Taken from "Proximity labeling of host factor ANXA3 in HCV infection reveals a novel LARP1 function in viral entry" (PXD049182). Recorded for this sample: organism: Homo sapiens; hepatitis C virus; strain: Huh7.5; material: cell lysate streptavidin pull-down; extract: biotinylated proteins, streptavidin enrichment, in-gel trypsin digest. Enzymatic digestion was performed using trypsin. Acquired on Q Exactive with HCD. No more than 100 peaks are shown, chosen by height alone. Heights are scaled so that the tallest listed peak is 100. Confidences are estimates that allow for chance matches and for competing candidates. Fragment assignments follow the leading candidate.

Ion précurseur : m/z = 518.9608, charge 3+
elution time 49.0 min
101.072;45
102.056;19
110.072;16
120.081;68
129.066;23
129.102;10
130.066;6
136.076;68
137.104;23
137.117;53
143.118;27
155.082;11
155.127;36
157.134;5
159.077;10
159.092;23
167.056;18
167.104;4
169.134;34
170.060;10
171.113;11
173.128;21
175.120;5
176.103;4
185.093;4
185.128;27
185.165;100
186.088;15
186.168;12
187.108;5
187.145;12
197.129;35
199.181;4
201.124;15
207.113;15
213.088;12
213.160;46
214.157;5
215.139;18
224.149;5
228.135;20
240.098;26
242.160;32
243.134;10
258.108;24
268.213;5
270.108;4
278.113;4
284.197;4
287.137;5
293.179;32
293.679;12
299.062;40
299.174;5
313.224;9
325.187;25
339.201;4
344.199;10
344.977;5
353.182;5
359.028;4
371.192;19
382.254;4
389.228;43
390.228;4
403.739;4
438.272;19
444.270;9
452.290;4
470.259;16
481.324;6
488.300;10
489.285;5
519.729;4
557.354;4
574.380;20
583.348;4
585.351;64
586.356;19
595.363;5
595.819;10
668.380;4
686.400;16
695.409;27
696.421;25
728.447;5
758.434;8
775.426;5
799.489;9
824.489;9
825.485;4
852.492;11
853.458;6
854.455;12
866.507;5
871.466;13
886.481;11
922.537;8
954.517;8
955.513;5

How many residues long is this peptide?
14 residues.

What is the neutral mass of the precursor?
Result 1553.861 Da; calc: (m/z − 1.00728) × 3.

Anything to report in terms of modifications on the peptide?
Yes, the peptide carries a heavy SILAC label on K14.

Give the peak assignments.
imm Q = 101.072 | imm E = 102.056 | imm F = 120.081 | y1-H2O = 137.117 | y1 = 155.127 | a2 = 185.165 | a2 13C = 186.168 | b2 = 213.160 | y2-H2O = 224.149 | y2 = 242.160 | int. TGQ = 287.137 | y5 2+ = 293.179 | y5 2+ 13C = 293.679 | int. PVF = 344.199 | int. LEQ-H2O = 353.182 | int. LEQ = 371.192 | y3 = 389.228 | y3 13C = 390.228 | b4 = 470.259 | y4 = 488.300 | b5 = 583.348 | y5 = 585.351 | y5 13C = 586.356 | y6-H2O = 668.380 | y6 = 686.400 | y8-H2O = 853.458 | y8-NH3 = 854.455 | y8 = 871.466 | y9-H2O = 954.517 | y9-H2O 13C = 955.513

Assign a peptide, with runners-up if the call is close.
VLEQLTGQTPVFSK(+8) (confidence 0.99)